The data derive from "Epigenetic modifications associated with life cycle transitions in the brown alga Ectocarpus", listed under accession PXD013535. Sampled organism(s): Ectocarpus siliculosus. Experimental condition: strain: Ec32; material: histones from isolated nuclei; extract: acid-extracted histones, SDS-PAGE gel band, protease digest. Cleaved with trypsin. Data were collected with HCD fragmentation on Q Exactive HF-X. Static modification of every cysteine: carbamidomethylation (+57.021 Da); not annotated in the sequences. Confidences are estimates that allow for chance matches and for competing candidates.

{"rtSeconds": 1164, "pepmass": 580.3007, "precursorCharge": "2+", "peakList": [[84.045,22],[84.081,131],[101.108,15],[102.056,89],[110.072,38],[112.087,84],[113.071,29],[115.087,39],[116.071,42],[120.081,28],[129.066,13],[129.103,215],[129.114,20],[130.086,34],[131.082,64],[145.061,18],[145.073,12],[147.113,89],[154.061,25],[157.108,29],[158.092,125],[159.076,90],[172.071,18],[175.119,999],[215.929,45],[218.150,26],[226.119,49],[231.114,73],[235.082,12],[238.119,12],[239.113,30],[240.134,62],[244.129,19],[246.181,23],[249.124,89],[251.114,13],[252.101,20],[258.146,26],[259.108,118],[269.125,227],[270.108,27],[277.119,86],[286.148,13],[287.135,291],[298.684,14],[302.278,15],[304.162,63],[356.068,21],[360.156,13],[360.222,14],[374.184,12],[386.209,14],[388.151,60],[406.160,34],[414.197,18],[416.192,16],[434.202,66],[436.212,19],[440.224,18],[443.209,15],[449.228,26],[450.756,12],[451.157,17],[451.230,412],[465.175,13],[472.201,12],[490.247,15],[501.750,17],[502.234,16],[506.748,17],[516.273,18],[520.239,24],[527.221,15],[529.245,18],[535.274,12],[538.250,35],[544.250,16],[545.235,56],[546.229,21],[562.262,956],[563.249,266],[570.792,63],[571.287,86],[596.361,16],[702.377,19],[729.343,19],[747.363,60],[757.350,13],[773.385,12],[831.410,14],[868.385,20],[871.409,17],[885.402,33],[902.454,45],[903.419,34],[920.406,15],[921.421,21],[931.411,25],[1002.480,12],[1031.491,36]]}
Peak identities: y1 +K at 147.113 | y2 +A at 218.150 | y4 +AA at 360.222 | y8 at 702.377 | y9 +E at 831.410 | y10 +A at 902.454 | y11 +E at 1031.491 | b2 +KE at 258.146 | b7 at 729.343 | b9 +AA at 871.409 | b9++ at 436.212 | y1-H2O at 129.103 | y1-NH3 at 130.086 | b2-H2O at 240.134 | a1 at 101.108 | precursor-H2O++ at 571.287 | imm E-H2O at 84.045 | imm K-NH3 at 84.081 | imm E at 102.056
Assignment: KEAEEAAAAAAK
Probability correct: 90%
Calculated monoisotopic mass: 1158.5881 Da
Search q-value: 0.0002
From protein: MIF4G domain-containing protein (Esi_0383_0024, D7FZS3)
Organism: Ectocarpus siliculosus
Observed mass: 1158.587 Da
Residues the ladder does not order: E5-A7